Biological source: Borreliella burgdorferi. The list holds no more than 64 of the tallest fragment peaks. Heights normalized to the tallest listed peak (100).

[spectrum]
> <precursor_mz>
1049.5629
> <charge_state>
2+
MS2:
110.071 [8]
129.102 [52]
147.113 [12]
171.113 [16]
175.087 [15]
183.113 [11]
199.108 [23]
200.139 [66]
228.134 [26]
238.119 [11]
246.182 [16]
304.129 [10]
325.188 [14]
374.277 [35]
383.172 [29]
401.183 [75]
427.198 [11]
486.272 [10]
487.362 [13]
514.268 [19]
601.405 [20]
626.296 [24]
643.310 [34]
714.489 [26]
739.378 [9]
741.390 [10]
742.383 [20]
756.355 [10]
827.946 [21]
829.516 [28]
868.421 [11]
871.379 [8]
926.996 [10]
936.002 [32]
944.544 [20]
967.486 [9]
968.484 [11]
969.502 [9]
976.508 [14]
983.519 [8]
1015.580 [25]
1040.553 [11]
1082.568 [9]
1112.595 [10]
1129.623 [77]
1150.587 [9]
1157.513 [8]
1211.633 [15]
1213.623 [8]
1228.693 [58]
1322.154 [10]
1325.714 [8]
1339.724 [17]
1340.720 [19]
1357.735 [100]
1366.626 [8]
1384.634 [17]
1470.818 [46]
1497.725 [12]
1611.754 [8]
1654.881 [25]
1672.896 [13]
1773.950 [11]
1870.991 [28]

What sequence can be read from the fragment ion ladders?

Precursor neutral mass is 2097.111 Da (m/z 1049.5629, charge state 2+).

Take water plus a proton (19.018) as the start and read the y series from the C-terminus:
y1 147.113: +128.095 = K
y2 246.182: +99.069 = V
y3 374.277: +128.095 = K
y4 487.362: +113.085 = L/I
y5 601.405: +114.043 = N
y6 714.489: +113.084 = L/I
y7 829.516: +115.027 = D
y8 944.544: +115.028 = D
y9 1015.580: +71.036 = A
y10 1129.623: +114.043 = N
y11 1228.693: +99.070 = V
y12 1357.735: +129.042 = E
y13 1470.818: +113.083 = L/I
y(n) 1672.896: +202.078 = a gap that may be A + M, or D + S, or T + T (this step gives no order)
y(n) 1773.950: +101.054 = T
y(n) 1870.991: +97.041 = P
From the end of the y ladder to the whole peptide (MH+): 227.13 = a gap that may be A + R, or L/I + N, or Q + V (this step gives no order)

The b series goes from the N-terminus, and its starting value is a proton (1.007):
b2 228.134: +227.127 = a gap that may be A + R, or L/I + N, or Q + V (this step gives no order)
b3 325.188: +97.054 = P
b(n) 741.390: +416.202 = residues left unassigned
b(n) 969.502: +228.112 = a gap that may be D + L/I, or E + V, or M + P (this step gives no order)
b(n) 1384.634: +415.132 = residues left unassigned
b(n) 1497.725: +113.091 = L/I
b(n) 1611.754: +114.029 = N

What the steps support is [gap 227.127]PT[gap 202.078]LEVNADDLNLKVK; they leave the rest open. Any L could be I.

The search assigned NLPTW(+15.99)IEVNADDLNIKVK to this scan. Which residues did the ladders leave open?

227.127: NL, 227.127 by calculation
202.078: W(+15.99), 202.074 by calculation
Total: 2097.111 Da calculated, 2097.111 Da from the precursor.

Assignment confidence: 99%
Fragment ions:
1357.735 → y12
1129.623 → y10
401.183 → internal-PTW(+15.99)
200.139 → a2
1228.693 → y11
129.102 → y1-H2O
1470.818 → y13
374.277 → y3
643.310 → internal-PTW(+15.99)IE
936.002 → y16²⁺
383.172 → internal-PTW(+15.99)-H2O
829.516 → y7
1870.991 → y16
714.489 → y6
228.134 → b2
1015.580 → y9
1654.881 → y14-H2O
199.108 → internal-PT
827.946 → y14-H2O²⁺
601.405 → y5
944.544 → y8
742.383 → internal-PTW(+15.99)IEV
1340.720 → y12-NH3
514.268 → internal-LPTW(+15.99)
1384.634 → b12
1339.724 → y12-H2O
246.182 → y2
171.113 → internal-PT-CO
976.508 → b17²⁺
325.188 → b3
487.362 → y4
1672.896 → y14
1497.725 → b13
147.113 → y1
1773.950 → y15
1040.553 → prec-H2O²⁺
304.129 → internal-TW(+15.99)
1112.595 → y10-NH3
741.390 → b6
969.502 → b8
1611.754 → b14
1366.626 → b12-H2O